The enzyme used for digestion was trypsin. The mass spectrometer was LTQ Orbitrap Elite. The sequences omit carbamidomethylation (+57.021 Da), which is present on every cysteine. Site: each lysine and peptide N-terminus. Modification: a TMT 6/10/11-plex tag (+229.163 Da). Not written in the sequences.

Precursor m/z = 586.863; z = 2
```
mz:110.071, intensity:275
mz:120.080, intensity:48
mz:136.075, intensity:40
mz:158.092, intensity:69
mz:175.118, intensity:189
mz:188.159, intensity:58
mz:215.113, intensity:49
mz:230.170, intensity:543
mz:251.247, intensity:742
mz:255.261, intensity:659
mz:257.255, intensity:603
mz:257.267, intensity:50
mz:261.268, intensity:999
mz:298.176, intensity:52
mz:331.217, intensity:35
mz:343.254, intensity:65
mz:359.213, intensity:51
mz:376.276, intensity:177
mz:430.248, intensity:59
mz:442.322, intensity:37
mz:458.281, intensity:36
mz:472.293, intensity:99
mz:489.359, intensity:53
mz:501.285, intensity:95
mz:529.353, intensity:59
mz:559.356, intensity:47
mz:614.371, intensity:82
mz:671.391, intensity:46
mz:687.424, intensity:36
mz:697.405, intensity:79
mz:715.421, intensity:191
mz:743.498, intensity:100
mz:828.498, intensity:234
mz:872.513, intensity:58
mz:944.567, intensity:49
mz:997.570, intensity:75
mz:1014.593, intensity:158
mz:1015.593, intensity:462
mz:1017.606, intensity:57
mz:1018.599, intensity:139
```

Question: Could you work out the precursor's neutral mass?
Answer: 1171.711 Da, found by subtracting 1.00728 from the m/z and multiplying the difference by 2.

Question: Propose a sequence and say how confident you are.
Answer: AEALTLLGR (prob. 99%)

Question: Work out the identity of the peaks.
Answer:
| m/z | ion |
|---|---|
| 158.092 | y1-NH3+ |
| 175.118 | y1+ |
| 215.113 | y2-NH3+ |
| 230.170 | whole tag |
| 430.248 | b2+ |
| 501.285 | b3+ |
| 559.356 | y5+ |
| 614.371 | b4+ |
| 687.424 | a5+ |
| 697.405 | b5-H2O+ |
| 715.421 | b5+ |
| 828.498 | b6+ |
| 872.513 | y8+ |

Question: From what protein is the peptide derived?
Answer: DnaJ homolog subfamily C member 7 (MGAL_10B065994, A0A8B6FTQ0), residues 169 to 177.

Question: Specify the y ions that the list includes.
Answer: y1, y5 and y8.

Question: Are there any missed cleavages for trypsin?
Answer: It has none.

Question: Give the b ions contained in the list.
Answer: b2, b3, b4, b5 and b6.